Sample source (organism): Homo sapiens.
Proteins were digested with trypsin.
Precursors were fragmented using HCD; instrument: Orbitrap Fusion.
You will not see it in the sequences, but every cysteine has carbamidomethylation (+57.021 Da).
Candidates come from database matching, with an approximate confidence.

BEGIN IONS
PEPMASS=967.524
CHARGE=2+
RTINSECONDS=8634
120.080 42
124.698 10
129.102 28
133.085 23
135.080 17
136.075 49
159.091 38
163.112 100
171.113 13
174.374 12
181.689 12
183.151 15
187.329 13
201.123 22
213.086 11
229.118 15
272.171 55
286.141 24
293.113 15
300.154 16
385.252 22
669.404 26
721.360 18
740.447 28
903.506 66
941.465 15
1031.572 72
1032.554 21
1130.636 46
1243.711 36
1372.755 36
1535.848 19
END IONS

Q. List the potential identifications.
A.
- VADLYELVQYAGNIIPR [0.99]

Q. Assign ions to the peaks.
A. 136.075 imm Y, 171.113 b2, 201.123 int DL-CO, 229.118 int DL, 272.171 y2, 286.141 b3, 293.113 int YE, 300.154 int ADL, 385.252 y3, 669.404 y6, 740.447 y7, 903.506 y8, 1031.572 y9, 1130.636 y10, 1243.711 y11, 1372.755 y12, 1535.848 y13

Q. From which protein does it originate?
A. Vacuolar protein sorting-associated protein 35 (VPS35, Q96QK1), residues 91 to 107.